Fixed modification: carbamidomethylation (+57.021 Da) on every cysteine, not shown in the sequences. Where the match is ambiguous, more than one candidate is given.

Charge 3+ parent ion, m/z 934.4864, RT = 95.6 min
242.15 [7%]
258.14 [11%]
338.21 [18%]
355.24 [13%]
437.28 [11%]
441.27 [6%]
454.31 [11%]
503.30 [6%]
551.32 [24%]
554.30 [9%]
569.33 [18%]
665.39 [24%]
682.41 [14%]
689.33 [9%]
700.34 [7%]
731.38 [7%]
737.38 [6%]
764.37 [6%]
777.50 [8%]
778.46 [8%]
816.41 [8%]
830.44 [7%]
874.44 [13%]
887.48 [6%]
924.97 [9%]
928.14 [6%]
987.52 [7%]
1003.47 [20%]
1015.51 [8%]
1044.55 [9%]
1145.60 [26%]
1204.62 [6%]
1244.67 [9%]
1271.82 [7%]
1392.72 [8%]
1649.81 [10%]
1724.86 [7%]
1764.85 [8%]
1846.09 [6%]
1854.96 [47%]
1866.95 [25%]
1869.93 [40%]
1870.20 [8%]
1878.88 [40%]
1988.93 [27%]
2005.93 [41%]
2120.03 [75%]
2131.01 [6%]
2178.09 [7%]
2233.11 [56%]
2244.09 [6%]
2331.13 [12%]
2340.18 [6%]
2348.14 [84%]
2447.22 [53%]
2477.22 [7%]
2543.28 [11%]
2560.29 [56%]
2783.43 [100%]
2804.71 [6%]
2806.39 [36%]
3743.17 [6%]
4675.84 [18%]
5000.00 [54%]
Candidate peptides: {"QLLVDILQNDEEFVTGLHNAYIEK": "almost certain, 99%"}
Mods: none; Calculated monoisotopic mass: 2800.4283 Da; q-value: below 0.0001; Residues whose order the peaks leave open: Q1-L2, L7-Q8, E11-F13, N19-K24
Peak labels: 242.15 (b2) | 258.14 (y2-H2O) | 338.21 (b3-NH3) | 355.24 (b3) | 437.28 (b4-NH3) | 441.27 (int LLVD) | 454.31 (b4) | 551.32 (b5-H2O) | 569.33 (b5) | 665.39 (b6-NH3) | 682.41 (b6) | 737.38 (y6) | 777.50 (b7-H2O) | 778.46 (b7-NH3) | 816.41 (y14-H2O^2) | 874.44 (y7) | 987.52 (y8) | 1044.55 (y9) | 1145.60 (y10) | 1244.67 (y11) | 1392.72 (b12-H2O) | 1649.81 (y14) | 1764.85 (y15) | 1878.88 (y16) | 1988.93 (y17-H2O) | 2120.03 (y18) | 2233.11 (y19) | 2331.13 (y20-NH3) | 2348.14 (y20) | 2447.22 (y21) | 2543.28 (y22-NH3) | 2560.29 (y22)

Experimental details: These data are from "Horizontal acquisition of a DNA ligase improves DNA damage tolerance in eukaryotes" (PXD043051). This one is from Adineta vaga. Sample details: material: whole animal soluble protein extract. Peptides were produced with trypsin as the protease. The instrument used was timsTOF Pro.